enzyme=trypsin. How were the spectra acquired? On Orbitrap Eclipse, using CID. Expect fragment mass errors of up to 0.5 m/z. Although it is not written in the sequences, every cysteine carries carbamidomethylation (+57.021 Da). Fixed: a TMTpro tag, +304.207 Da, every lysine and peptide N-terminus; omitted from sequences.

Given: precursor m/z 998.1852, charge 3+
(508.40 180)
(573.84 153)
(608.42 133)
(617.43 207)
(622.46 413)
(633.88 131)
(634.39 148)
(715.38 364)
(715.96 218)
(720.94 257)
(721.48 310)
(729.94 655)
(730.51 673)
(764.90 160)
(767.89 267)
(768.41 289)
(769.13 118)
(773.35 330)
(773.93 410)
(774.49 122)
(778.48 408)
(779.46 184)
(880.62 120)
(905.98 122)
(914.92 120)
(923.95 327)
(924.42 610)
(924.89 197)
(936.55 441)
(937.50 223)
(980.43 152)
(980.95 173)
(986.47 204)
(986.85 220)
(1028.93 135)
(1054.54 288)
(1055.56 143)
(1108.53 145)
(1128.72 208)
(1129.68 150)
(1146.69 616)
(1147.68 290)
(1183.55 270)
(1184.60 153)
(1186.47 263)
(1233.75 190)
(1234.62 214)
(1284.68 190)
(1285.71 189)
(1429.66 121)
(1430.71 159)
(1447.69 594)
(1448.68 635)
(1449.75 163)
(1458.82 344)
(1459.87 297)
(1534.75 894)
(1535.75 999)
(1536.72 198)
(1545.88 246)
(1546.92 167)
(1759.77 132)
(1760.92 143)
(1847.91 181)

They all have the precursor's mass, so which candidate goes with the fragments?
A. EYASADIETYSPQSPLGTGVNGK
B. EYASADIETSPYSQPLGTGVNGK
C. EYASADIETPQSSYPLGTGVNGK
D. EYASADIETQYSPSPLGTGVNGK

Choice A (EYASADIETYSPQSPLGTGVNGK). b and y ions matched: 20 for A, 11 for B, 11 for C and 14 for D.

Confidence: secure
Fragment matches: [(508.40, "y2"), (622.46, "y3"), (721.48, "y4"), (778.48, "y5"), (936.55, "y7"), (1146.69, "y9"), (573.84, "y9++"), (1233.75, "y10"), (617.43, "y10++"), (1458.82, "y12"), (729.94, "y12++"), (1545.88, "y13"), (773.93, "y13++"), (905.98, "y15++"), (1054.54, "b7"), (1183.55, "b8"), (1284.68, "b9"), (1447.69, "b10"), (1534.75, "b11"), (767.89, "b11++"), (1759.77, "b13"), (880.62, "b13++"), (924.42, "b14++"), (1028.93, "b16++"), (1108.53, "b18++"), (1186.47, "b20++"), (1128.72, "y9-H2O"), (720.94, "y12-H2O++"), (1429.66, "b10-H2O"), (914.92, "b14-H2O++"), (779.46, "y5 13C"), (937.50, "y7 13C"), (1055.56, "b7 13C"), (1147.68, "y9 13C"), (1184.60, "b8 13C"), (1285.71, "b9 13C"), (1448.68, "b10 13C"), (1459.87, "y12 13C"), (1535.75, "b11 13C"), (1546.92, "y13 13C"), (1760.92, "b13 13C")]